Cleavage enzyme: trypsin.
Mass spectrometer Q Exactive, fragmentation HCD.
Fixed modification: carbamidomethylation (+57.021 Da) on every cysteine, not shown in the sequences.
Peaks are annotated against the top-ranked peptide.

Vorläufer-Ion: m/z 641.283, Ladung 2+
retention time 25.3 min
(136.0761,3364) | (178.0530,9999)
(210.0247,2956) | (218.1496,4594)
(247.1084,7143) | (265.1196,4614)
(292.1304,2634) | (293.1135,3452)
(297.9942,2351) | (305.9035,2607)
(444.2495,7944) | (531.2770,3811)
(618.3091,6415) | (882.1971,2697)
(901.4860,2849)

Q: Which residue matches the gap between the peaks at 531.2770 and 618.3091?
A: The difference is 87.0321, which corresponds to serine (S), residue mass 87.0320.

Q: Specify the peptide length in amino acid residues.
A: Residue count: 11.

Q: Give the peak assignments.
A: y2 +AK = 218.1496; y4 +PE = 444.2495; y5 +S = 531.2770; y6 +S = 618.3091; b2 +EY = 293.1135; a2 = 265.1196; imm. Y = 136.0761

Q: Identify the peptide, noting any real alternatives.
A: EYENQSSPEAK
Confidence: near certain, 99%
Other contenders: none found

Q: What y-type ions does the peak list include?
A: y2, y4, y5 and y6.

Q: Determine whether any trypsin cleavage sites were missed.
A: There are none.